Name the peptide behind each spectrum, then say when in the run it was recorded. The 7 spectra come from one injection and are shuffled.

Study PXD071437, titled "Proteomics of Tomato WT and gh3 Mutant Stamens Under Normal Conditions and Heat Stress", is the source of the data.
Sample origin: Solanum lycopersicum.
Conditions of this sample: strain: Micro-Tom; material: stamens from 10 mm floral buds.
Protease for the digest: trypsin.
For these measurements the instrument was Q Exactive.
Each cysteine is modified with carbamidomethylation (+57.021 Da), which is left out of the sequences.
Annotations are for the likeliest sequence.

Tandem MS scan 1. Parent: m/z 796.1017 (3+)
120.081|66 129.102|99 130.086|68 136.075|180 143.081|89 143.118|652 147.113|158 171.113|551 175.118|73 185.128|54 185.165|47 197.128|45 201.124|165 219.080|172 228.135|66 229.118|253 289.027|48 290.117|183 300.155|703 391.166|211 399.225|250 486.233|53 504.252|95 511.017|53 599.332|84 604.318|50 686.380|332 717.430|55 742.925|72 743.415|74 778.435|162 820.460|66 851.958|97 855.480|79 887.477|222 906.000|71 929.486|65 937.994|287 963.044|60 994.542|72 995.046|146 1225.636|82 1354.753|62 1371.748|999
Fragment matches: 129.10 y1-18; 130.09 y1-17; 143.12 a2; 147.11 y1; 171.11 b2; 185.13 internal-AL; 197.13 internal-PV; 201.12 internal-SL; 219.08 internal-AM[Oxidation]; 229.12 internal-VE; 290.12 internal-AM[Oxidation]A; 300.16 b3; 391.17 internal-TAM[Oxidation]A; 399.23 b4; 686.38 y12^2; 717.43 y6; 742.93 y13^2; 778.44 y14^2; 851.96 y15^2; 855.48 y16-64^2; 887.48 y16^2; 906.00 y17-64^2; 929.49 y17-17^2; 937.99 y17^2; 994.54 y18^2; 995.05 y18^2+i; 1371.75 y12
Sequences that fit:
- AVEVLTAM[Oxidation]ALPVELTDRDSLVK (confidence 0.99)
RT (min): 84.4

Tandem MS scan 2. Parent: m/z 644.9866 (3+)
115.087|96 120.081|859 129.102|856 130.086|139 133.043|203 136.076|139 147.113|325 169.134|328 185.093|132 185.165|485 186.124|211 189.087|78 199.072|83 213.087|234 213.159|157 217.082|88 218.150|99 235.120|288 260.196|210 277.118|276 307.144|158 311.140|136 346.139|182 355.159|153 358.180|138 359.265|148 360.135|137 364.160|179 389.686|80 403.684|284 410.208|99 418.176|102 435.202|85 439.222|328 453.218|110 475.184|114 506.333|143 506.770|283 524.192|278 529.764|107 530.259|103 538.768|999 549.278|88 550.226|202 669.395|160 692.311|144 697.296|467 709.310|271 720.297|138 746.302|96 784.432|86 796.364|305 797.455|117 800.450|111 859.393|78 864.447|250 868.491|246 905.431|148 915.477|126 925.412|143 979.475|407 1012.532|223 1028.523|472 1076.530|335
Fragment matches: 120.08 immonium F; 129.10 y1-18; 130.09 y1-17; 133.04 immonium C(cam); 136.08 immonium Y; 147.11 y1; 186.12 b2; 260.20 y2; 355.16 b6^2; 359.27 y3; 360.14 internal-CAQ; 364.16 internal-PHE; 403.68 b7^2; 410.21 internal-YFV; 453.22 b8^2; 506.33 y4; 524.19 internal-PHEC; 549.28 b5; 669.40 y5; 709.31 b6; 797.46 y6; 868.49 y7; 905.43 b8; 1028.52 y8
Sequences that fit:
- GKPHECPVCAQYFVLK (confidence 0.99)
RT (min): 59.0

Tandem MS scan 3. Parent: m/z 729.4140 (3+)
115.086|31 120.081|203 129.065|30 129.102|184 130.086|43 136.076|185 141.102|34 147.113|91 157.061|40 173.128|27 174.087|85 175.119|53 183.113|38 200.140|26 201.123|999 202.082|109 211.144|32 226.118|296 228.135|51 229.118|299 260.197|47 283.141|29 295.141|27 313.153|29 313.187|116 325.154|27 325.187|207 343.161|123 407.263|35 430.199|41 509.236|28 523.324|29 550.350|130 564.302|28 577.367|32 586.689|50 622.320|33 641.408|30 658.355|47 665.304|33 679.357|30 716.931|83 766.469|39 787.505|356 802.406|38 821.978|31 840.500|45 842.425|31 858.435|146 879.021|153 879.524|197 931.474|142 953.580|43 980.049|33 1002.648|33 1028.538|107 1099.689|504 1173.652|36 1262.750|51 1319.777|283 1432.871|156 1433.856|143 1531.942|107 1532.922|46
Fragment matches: 120.08 immonium F; 129.10 y1-18; 130.09 y1-17; 136.08 immonium Y; 147.11 y1; 174.09 internal-NS-28; 200.14 internal-LN-28; 201.12 a2; 202.08 internal-NS; 211.14 internal-PI; 226.12 internal-PQ; 228.14 internal-LN; 229.12 b2; 260.20 y2; 295.14 internal-SPQ-18; 313.15 internal-SPQ; 313.19 internal-PSK; 325.15 b3-18; 325.19 internal-PQV; 343.16 b3; 407.26 y3; 430.20 b4; 509.24 b5-18; 523.32 internal-PSKPI; 550.35 y10^2; 577.37 y5; 658.36 internal-PQVLGY; 716.93 y13^2; 766.47 y14^2; 787.51 y7; 821.98 y15-17^2; 879.02 y16^2; 879.52 y16^2+i; 1002.65 y9; 1099.69 y10; 1262.75 y11; 1319.78 y12; 1432.87 y13; 1531.94 y14
Sequences that fit:
- DLNSPQVLGYPSKPIGLFIK (confidence 0.99)
RT (min): 88.5

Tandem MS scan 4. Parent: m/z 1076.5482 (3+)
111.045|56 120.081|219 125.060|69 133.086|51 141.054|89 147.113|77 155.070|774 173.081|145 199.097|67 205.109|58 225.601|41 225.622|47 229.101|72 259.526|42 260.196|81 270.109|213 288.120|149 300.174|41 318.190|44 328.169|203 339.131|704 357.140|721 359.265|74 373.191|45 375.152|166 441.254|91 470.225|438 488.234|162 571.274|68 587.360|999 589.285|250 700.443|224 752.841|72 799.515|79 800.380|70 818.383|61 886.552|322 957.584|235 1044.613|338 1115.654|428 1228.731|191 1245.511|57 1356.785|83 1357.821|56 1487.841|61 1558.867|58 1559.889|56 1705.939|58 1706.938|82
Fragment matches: 120.08 immonium F; 147.11 y1; 229.10 internal-PM; 260.20 y2; 270.11 b3-18; 288.12 b3; 328.17 internal-PMV; 357.14 b4-18; 359.27 y3; 373.19 internal-MQL; 375.15 b4; 441.25 internal-VLPM; 470.23 b5-18; 488.23 b5; 571.27 b6-18; 587.36 y5; 589.29 b6; 700.44 y6; 799.52 y7; 800.38 b8-18; 818.38 b8; 886.55 y8; 957.58 y9; 1044.61 y10; 1115.65 y11; 1228.73 y12; 1245.51 b12-17; 1356.79 y13; 1487.84 y14; 1558.87 y15; 1705.94 y16; 1706.94 y16+i
Sequences that fit:
- [Acetyl]-GSTSLTQTEDEAFLFAMQLASASVLPMVLK (confidence 0.99)
RT (min): 114.6

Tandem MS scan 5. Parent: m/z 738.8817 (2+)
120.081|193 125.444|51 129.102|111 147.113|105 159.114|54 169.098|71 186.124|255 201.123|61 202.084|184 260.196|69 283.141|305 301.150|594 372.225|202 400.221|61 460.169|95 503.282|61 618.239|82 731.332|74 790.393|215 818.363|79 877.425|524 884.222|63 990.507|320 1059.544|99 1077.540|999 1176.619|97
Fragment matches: 129.10 y1-18; 147.11 y1; 159.11 a2; 169.10 b2-18; 201.12 internal-SL; 202.08 internal-SN; 260.20 y2; 283.14 b3-18; 301.15 b3; 372.23 a4; 400.22 b4; 460.17 internal-SEQD; 503.28 y4; 790.39 y7; 877.43 y8; 990.51 y9; 1077.54 y10; 1176.62 y11
Sequences that fit:
- VSNVSLSASEQDIK (confidence 0.99)
RT (min): 46.9

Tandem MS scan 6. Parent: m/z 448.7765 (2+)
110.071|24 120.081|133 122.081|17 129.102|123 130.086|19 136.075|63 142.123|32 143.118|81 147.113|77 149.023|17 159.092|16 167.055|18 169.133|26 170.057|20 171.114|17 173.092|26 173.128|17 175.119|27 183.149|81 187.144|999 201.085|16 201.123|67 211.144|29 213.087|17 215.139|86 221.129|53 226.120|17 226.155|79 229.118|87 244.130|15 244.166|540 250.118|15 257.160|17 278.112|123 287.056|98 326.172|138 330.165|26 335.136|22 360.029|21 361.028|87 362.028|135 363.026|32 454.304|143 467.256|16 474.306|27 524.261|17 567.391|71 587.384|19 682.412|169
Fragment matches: 129.10 y1-18; 130.09 y1-17; 147.11 y1; 183.15 internal-LP-28; 187.14 a2; 201.12 internal-ID-28; 211.14 internal-LP; 215.14 b2; 226.16 y2-18; 229.12 internal-ID; 244.17 y2; 326.17 internal-DLP; 330.17 b3; 454.30 y4; 567.39 y5; 682.41 y6
Sequences that fit:
- TIDLPLPK (confidence 0.99)
RT (min): 68.4

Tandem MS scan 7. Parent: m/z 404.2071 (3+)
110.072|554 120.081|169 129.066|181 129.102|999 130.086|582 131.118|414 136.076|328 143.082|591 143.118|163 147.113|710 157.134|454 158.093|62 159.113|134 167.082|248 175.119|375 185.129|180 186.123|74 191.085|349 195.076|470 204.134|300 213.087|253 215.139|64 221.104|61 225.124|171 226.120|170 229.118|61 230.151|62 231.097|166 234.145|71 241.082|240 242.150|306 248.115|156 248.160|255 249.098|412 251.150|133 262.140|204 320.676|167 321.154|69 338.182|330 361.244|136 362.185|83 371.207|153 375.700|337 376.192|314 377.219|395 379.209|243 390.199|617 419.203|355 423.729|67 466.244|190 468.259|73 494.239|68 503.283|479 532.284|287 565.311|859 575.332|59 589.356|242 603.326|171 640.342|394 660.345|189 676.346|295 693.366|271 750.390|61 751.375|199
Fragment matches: 110.07 immonium H; 129.10 y1-18; 130.09 y1-17; 147.11 y1; 231.10 a2; 241.08 b2-18; 242.15 internal-LGA; 262.14 y2; 320.68 y6^2; 375.70 y7-18^2; 376.19 y7-17^2; 379.21 internal-LQH; 390.20 y4; 503.28 y5; 532.28 y10-18^2; 640.34 y6; 750.39 y7-18; 751.38 y7-17
Sequences that fit:
- EEALQHLGADK (confidence 0.99)
RT (min): 34.5